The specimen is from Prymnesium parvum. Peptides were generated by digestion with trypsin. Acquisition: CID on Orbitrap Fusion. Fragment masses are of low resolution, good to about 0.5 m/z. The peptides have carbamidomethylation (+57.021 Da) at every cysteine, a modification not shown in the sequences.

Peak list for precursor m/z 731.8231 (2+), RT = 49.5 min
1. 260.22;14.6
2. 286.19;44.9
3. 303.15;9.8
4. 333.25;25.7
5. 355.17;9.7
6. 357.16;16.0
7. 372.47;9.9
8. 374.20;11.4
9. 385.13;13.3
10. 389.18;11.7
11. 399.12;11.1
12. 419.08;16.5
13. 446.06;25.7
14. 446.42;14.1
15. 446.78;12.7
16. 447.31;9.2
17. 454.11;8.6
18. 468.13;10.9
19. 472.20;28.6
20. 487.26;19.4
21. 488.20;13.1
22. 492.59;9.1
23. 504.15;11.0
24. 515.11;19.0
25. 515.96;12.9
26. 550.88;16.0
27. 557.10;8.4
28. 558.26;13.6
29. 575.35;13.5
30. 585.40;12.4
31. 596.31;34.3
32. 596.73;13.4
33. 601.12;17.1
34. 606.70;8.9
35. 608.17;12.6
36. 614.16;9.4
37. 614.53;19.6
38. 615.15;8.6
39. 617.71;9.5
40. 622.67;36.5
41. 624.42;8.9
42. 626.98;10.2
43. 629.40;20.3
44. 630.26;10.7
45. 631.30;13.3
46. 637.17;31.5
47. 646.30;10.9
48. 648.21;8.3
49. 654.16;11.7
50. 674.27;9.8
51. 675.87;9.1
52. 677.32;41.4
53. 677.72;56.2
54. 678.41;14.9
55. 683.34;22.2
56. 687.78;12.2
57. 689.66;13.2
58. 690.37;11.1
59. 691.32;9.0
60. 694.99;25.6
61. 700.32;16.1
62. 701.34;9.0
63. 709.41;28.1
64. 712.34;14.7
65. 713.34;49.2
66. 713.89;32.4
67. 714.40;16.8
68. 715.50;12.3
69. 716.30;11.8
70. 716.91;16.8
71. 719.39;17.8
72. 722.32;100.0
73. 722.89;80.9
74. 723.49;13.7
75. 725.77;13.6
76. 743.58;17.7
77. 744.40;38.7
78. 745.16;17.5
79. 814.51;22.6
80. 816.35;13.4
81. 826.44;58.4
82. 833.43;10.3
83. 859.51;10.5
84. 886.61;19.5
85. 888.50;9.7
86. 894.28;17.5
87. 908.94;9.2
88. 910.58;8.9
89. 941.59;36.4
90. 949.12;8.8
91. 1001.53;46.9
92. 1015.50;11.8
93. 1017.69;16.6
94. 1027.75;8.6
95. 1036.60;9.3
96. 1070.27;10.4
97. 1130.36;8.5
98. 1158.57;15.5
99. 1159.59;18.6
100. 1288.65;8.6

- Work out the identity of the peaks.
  {"y3": 333.25, "y4": 446.42, "b5-18": 504.15, "y6": 614.53, "y12^2+": 622.67, "b6": 637.17, "precursor-18^2+": 722.32, "y8": 826.44, "y9": 941.59, "b11": 1130.36, "b13": 1288.65}

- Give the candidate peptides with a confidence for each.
  SMSSEDPDPALGTR, secure

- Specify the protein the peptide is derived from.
  Uncharacterized protein (AB1Y20_002159, A0AB34JAX2), residues 33 to 46.

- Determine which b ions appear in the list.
  b6, b11 and b13.

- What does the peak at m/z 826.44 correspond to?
  m/z 826.44 is identified as y8, representing the last 8 residues (PDPALGTR), charge 1+.

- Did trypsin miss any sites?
  Missed cleavages: none.